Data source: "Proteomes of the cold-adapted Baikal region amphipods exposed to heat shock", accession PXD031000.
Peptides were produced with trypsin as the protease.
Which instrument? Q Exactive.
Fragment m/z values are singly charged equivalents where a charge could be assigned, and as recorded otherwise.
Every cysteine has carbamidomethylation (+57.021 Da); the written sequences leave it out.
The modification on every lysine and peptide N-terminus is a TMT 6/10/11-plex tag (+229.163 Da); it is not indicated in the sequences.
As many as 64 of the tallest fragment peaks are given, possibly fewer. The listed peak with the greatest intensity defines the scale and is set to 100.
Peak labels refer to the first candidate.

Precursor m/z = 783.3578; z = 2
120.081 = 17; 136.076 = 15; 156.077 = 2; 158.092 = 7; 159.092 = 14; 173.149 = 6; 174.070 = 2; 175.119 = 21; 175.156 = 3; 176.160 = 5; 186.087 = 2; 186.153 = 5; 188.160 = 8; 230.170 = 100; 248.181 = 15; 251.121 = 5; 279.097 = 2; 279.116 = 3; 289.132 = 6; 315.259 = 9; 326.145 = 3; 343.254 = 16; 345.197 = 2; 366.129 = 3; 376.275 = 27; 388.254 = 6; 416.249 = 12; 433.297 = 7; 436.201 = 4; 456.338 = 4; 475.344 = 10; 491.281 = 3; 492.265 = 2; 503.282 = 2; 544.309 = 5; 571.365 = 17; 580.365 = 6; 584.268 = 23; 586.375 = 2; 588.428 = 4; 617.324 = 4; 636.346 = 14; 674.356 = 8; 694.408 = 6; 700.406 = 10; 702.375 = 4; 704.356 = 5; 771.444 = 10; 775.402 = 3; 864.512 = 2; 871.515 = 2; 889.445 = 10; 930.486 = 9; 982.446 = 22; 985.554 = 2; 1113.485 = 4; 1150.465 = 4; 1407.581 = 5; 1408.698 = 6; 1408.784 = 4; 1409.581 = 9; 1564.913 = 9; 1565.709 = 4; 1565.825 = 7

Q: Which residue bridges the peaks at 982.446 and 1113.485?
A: The separation is 131.039, consistent with methionine (M) at residue mass 131.040.

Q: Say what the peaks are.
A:
m/z 175.119: y1
m/z 584.268: y4
m/z 1150.465: y9
m/z 416.249: b1
m/z 503.282: b2
m/z 617.324: b3
m/z 704.356: b4
m/z 982.446: b6
m/z 1113.485: b7
m/z 158.092: y1-NH3
m/z 289.132: y2-NH3
m/z 436.201: y3-NH3
m/z 388.254: a1
m/z 1565.709: p
m/z 366.129: int. SYD
m/z 120.081: imm F
m/z 136.076: imm Y
m/z 159.092: imm W
m/z 230.170: whole tag

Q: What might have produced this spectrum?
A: WSNSYDMFMR
Estimated confidence: 0.99

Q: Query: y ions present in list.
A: y1, y4 and y9.